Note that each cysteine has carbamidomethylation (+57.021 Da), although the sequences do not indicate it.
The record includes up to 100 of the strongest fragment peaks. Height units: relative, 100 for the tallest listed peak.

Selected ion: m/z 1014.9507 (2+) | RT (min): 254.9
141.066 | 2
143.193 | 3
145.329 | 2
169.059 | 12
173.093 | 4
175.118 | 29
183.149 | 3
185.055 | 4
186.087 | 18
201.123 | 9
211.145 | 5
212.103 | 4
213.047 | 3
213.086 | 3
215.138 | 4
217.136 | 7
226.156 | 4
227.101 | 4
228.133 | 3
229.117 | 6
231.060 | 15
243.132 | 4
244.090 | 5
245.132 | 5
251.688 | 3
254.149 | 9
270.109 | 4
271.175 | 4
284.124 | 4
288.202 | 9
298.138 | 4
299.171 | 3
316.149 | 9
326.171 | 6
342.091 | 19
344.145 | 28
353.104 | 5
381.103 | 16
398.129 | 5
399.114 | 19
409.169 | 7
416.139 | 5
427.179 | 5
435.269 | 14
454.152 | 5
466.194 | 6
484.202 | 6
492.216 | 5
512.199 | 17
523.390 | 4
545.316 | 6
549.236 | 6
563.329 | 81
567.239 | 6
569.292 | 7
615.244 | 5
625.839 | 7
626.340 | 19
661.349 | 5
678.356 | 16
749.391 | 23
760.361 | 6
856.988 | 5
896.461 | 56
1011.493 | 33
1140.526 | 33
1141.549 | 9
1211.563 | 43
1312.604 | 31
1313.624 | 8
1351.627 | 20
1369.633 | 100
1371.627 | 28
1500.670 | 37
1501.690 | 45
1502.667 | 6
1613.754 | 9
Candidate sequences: {"GQN[+0.9840]DLMGTAEDFADQFLR": "firm, 98%"}
Modifications: deamidation on N3
Formula: C86H129N23O32S
Calculated mass: 2027.8895 Da
Precursor mass error: -1.3 ppm
Bonds covered: 15 of 17
Species: Homo sapiens
Measured neutral mass: 2027.887 Da
Order not shown by the fragments: G1-Q2, N3-D4
Matched peaks:
b2-NH3	169.059
TA internal	173.093
y1	175.118
b2	186.087
DL-CO internal	201.123
LM-CO internal	217.136
DL internal	229.117
N[+0.9840]D internal	231.060
QN[+0.9840] internal	244.090
LM internal	245.132
y2-NH3	271.175
y2	288.202
N[+0.9840]DL internal	344.145
b4-H2O	398.129
b4-NH3	399.114
b4	416.139
y3	435.269
b5-NH3	512.199
y4-H2O	545.316
y4	563.329
y5	678.356
y6	749.391
y7	896.461
y8	1011.493
y9	1140.526
y10	1211.563
y11	1312.604
y12-H2O	1351.627
y12	1369.633
y13	1500.670
y14	1613.754

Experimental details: This one is from Homo sapiens. Experimental condition: material: colon mucosa biopsy; clinical group: rheumatoid arthritis, gastrointestinal healthy; method: label-free LC-MS/MS, Q Exactive Plus, positive DDA. Enzyme: trypsin. Note that fragmentation was by HCD.